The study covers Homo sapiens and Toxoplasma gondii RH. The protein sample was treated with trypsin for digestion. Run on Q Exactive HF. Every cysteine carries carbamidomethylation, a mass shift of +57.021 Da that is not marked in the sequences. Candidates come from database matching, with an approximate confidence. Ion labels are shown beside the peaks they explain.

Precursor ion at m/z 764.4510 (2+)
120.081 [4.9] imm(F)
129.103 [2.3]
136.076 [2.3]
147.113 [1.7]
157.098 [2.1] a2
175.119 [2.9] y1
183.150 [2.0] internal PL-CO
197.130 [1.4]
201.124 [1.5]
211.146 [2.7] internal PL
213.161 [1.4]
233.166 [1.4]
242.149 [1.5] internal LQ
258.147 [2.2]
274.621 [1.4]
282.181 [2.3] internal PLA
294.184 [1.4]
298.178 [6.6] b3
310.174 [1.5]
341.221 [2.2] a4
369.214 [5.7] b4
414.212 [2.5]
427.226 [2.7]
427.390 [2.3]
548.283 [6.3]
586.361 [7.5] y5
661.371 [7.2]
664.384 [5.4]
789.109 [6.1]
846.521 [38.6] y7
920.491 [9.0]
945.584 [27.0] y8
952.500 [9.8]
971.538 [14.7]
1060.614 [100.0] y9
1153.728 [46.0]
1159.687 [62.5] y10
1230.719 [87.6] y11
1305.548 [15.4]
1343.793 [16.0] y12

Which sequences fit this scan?
SPLAVDVFLGILQR
How sure: very high
Also possible: nothing close

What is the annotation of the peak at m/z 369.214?
That's b4 at m/z 369.214, in other words the first 4 residues (SPLA), charge 1+.

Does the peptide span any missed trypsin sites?
There are none.

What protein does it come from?
Sec7 domain-containing protein (BN1205_023560, B6KJR6, Toxoplasma gondii), residues 2445 to 2458.

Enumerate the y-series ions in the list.
y1, y5, y7, y8, y9, y10, y11 and y12.